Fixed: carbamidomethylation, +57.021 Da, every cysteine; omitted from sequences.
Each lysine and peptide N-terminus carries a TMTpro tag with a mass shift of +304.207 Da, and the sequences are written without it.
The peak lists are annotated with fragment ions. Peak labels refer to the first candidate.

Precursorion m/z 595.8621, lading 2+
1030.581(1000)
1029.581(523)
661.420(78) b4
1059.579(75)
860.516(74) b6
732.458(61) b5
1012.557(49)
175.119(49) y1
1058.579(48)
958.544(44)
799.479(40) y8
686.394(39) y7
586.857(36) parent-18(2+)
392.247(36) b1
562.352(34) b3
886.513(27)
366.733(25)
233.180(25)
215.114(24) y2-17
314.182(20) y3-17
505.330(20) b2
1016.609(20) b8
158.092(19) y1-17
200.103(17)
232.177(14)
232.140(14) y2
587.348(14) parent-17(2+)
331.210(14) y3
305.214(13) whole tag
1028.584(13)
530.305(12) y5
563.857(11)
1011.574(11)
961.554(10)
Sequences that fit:
  SLGVAQVGR [almost certain]
Modified residues: only the fixed ones | Chemical formula: C45[13C]7H92N14[15N]2O15 | Theoretical neutral mass: 1189.7104 Da | Share of listed intensity explained: 25% | Bond coverage: 8 of 8 | Organism: Mus musculus | Residues whose order the peaks leave open: none

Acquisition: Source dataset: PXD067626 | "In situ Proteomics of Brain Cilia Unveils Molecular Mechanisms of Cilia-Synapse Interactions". Organism of origin: Mus musculus. Sample details: extract: streptavidin-enriched biotinylated proteins; fraction: fraction 10. The sample was digested using trypsin. Ions fragmented via HCD.